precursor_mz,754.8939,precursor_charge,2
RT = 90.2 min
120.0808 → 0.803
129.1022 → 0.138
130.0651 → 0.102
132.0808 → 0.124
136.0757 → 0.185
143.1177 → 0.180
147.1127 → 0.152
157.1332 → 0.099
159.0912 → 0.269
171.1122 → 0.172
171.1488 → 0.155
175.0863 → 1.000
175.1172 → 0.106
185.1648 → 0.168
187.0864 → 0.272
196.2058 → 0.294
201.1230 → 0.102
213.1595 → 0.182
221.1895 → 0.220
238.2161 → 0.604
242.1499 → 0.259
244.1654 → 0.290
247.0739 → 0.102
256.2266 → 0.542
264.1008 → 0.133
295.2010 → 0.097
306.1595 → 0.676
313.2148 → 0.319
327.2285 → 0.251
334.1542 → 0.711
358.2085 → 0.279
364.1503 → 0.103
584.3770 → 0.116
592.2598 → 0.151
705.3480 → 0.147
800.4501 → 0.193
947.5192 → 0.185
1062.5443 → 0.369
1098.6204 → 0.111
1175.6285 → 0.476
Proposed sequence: FWLDFTDLLNPK (confidence 99%)
Modifications: none; Calculated mass: 1507.7711 Da; Intensity explained: 44%; Taxon: Dreissena polymorpha; Order not shown by the fragments: F1-W2, T6-D7
Annotated peaks: 147.1127 y1, 244.1654 y2, 358.2085 y3, 584.3770 y5, 800.4501 y7, 947.5192 y8, 1062.5443 y9, 1175.6285 y10, 334.1542 b2, 129.1022 y1-H2O, 306.1595 a2, 364.1503 DFT internal, 120.0808 Imm-F, 159.0912 Imm-W

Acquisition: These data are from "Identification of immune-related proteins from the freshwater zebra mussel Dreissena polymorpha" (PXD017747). Sample: Dreissena polymorpha. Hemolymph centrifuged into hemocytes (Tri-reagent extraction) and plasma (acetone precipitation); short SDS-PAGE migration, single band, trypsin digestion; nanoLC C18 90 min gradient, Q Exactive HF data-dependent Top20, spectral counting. Digestion enzyme: trypsin. The mass spectrometer was Q Exactive HF.